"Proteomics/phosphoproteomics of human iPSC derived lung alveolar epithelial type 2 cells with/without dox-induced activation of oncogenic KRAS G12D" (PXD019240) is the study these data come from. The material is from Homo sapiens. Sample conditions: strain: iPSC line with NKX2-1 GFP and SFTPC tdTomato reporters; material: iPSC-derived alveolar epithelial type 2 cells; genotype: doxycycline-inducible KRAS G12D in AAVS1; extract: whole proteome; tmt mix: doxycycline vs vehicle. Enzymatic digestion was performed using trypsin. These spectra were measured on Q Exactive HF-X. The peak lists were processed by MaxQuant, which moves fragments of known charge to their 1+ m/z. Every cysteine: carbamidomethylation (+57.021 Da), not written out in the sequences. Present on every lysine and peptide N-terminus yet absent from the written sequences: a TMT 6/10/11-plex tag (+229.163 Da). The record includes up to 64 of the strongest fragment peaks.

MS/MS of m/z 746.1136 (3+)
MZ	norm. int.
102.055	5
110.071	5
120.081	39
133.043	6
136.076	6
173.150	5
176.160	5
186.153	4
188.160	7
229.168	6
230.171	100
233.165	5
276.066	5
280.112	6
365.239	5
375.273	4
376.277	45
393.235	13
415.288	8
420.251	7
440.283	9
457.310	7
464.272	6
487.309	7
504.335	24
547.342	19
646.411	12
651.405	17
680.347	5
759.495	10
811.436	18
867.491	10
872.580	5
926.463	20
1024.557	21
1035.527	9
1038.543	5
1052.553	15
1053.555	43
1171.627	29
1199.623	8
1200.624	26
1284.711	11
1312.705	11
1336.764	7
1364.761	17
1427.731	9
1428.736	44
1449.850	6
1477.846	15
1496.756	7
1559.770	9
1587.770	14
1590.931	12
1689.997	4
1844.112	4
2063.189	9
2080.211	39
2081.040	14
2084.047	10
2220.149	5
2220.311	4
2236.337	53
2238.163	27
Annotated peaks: 102.055 imm(E) | 136.076 imm(Y) | 230.171 tag ion | 365.239 a1 | 376.277 y1 | 393.235 b1 | 464.272 b2 | 547.342 y3 | 646.411 y4 | 680.347 b4 | 759.495 y5 | 872.580 y6 | 1336.764 a8 | 1364.761 b8 | 1449.850 a9 | 1477.846 b9 | 1590.931 b10 | 1689.997 b11 | 1844.112 y13 | 2236.337 prec
Top candidate: YASENVNKLLVGNK
Certainty: 99%
Modifications: only the fixed ones
Molecular formula: C92[13C]12H173N22[15N]3O28
Calculated mass: 2235.3196 Da
Error: -0.3 ppm
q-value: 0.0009
Precursor neutral mass: 2235.319 Da
Residues the ladder does not order: S3-E4, N5-K8, G12-N13